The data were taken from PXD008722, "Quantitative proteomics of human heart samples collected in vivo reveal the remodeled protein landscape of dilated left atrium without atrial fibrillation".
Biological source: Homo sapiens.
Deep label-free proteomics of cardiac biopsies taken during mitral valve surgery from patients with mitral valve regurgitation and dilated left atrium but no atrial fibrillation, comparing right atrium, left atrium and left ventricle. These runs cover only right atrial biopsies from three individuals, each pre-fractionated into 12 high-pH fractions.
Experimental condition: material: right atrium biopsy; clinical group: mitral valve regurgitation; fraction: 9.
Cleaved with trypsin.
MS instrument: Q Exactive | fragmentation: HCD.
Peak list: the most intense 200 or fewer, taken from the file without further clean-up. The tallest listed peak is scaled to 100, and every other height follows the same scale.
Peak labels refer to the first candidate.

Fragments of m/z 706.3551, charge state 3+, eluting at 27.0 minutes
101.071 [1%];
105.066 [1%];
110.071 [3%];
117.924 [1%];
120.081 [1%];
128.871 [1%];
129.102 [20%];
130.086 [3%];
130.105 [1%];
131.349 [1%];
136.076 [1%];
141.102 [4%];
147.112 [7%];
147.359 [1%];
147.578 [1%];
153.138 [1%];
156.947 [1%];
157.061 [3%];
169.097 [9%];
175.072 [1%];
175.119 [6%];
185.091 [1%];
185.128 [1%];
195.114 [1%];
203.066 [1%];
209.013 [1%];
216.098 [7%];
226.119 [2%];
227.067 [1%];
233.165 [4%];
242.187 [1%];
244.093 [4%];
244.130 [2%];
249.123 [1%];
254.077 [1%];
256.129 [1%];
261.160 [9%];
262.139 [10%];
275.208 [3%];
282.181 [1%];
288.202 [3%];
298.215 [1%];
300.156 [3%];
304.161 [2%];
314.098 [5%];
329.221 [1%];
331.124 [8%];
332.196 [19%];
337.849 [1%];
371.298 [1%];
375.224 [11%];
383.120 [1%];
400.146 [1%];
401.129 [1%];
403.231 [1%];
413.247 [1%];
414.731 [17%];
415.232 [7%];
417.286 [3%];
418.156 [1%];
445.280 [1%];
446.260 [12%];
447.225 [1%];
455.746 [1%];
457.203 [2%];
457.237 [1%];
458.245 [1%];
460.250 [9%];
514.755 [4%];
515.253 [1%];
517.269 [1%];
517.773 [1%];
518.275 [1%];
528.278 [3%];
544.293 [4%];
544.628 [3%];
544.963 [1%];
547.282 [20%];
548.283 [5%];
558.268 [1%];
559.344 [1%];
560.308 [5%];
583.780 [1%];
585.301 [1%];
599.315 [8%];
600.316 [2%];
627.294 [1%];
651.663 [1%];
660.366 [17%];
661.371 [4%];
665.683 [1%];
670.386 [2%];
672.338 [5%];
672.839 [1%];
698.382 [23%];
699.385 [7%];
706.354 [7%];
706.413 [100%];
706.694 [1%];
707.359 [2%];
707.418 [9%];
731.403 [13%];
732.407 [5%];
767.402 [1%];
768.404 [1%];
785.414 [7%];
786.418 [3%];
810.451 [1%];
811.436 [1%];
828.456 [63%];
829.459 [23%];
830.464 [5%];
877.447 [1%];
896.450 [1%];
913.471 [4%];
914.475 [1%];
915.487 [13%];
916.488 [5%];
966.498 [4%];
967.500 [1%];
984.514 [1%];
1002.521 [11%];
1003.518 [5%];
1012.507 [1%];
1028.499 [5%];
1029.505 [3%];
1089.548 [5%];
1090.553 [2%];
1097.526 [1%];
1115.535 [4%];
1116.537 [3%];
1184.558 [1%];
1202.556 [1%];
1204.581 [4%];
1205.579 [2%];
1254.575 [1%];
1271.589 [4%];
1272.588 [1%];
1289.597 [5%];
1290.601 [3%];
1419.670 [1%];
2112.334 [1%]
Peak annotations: Imm-Q at 101.07 | b3-H2O++ at 141.10 | int. SS-H2O at 157.06 | int. PA at 169.10 | int. SS at 175.07 | y1 at 175.12 | int. SP at 185.09 | int. AL at 185.13 | int. DS at 203.07 | int. SQ at 216.10 | int. SGV-H2O at 226.12 | b2 at 242.19 | int. QD at 244.09 | int. SGV at 244.13 | b5-NH3++ at 256.13 | b3-NH3 at 282.18 | y2 at 304.16 | int. SQD at 331.12 | y3 at 403.23 | b4 at 413.25 | y8++ at 414.73 | y8++ iso1 at 415.23 | int. SQDS at 418.16 | b9++ at 457.24 | y9++ at 458.25 | y4 at 460.25 | b10++ at 514.76 | b10++ iso1 at 515.25 | b5 at 528.28 | y5 at 547.28 | y5 iso1 at 548.28 | b11++ at 558.27 | b6 at 599.32 | b6 iso1 at 600.32 | y6 at 660.37 | y6 iso1 at 661.37 | a7 at 670.39 | b7 at 698.38 | b7 iso1 at 699.39 | precursor+++ at 706.35 | precursor+++ iso1 at 706.69 | y7 at 731.40 | y7 iso1 at 732.41 | b8-H2O at 767.40 | b8-H2O iso1 at 768.40 | b8 at 785.41 | b8 iso1 at 786.42 | y8-H2O at 810.45 | y8-NH3 at 811.44 | y8 at 828.46 | y8 iso1 at 829.46 | y8 iso2 at 830.46 | b9-NH3 at 896.45 | b9 at 913.47 | b9 iso1 at 914.48 | y9 at 915.49 | y9 iso1 at 916.49 | y10-H2O at 984.51 | y10 at 1002.52 | y10 iso1 at 1003.52 | b10 at 1028.50 | b10 iso1 at 1029.51 | y11 at 1089.55 | y11 iso1 at 1090.55 | b11-H2O at 1097.53 | b11 at 1115.54 | b11 iso1 at 1116.54 | b12-H2O at 1184.56 | b12 at 1202.56 | y12 at 1204.58 | y12 iso1 at 1205.58 | b13-H2O at 1271.59 | b13-H2O iso1 at 1272.59 | b13 at 1289.60 | b13 iso1 at 1290.60 | y14 at 1419.67
Candidates:
1) KLGNDAVSQDSSSPALSGVER (secure, 99%)
Calculated mass: 2116.0396 Da
Explained intensity: 59%
Bond coverage: 18 of 20
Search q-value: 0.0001
Protein match: F-actin-uncapping protein LRRC16A (CARMIL1, Q5VZK9)
Precursor neutral mass: 2116.043 Da